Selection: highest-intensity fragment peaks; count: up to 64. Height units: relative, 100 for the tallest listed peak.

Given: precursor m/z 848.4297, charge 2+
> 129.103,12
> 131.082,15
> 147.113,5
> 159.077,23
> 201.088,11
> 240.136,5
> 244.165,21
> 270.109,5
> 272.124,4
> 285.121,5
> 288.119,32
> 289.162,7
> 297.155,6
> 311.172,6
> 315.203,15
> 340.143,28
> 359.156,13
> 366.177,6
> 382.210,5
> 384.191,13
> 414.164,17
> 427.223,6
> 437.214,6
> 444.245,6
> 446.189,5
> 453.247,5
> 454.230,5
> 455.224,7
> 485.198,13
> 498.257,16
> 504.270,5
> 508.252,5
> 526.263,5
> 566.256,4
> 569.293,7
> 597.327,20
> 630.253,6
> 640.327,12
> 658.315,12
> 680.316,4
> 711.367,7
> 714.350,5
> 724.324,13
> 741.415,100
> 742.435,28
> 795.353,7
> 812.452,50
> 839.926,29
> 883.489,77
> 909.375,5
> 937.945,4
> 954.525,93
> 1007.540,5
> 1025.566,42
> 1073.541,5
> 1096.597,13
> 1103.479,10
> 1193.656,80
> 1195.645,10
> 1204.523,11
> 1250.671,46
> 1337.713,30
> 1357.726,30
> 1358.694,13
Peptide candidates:
#1 SAEASGPAAAAAPSLEAPK | 99%
PTMs: none
Elemental formula: C72H118N20O27
Calculated mass: 1694.8475 Da
Precursor mass error: -1.6 ppm
Intensity explained: 74%
Backbone bonds with an ion: 15 of 18
Protein match: BTB/POZ domain-containing adapter for CUL3-mediated RhoA degradation protein 1 (KCTD13, Q8WZ19)
Location: 2-20
Taxon: Homo sapiens
Precursor neutral mass: 1694.845 Da
Order taken from the database: S1-A2, P13-L15
Assigned peaks: 741.415 -> y7 | 954.525 -> y10 | 1193.656 -> y13 | 883.489 -> y9 | 812.452 -> y8 | 1250.671 -> y14 | 1025.566 -> y11 | 288.119 -> b3 | 1337.713 -> y15 | 839.926 -> precursor-NH3^2 | 159.077 -> b2 | 244.165 -> y2 | 597.327 -> y13^2 | 498.257 -> int(PSLEA) | 131.082 -> a2 | 315.203 -> y3 | 724.324 -> b9-H2O | 359.156 -> b4 | 485.198 -> b6-H2O | 1096.597 -> y12 | 129.103 -> y1-H2O | 201.088 -> int(AE) | 297.155 -> int(GPAA) | 427.223 -> y4-NH3 | 444.245 -> y4 | 311.172 -> int(PAAA) | 446.189 -> b5 | 382.210 -> int(PAAAA) | 270.109 -> b3-H2O | 453.247 -> int(PAAAAA) | 240.136 -> int(PAA) | 147.113 -> y1 | 272.124 -> int(AEA)

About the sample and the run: This sample is of Homo sapiens origin. Protein cleavage by trypsin. Peptide fragmentation: HCD.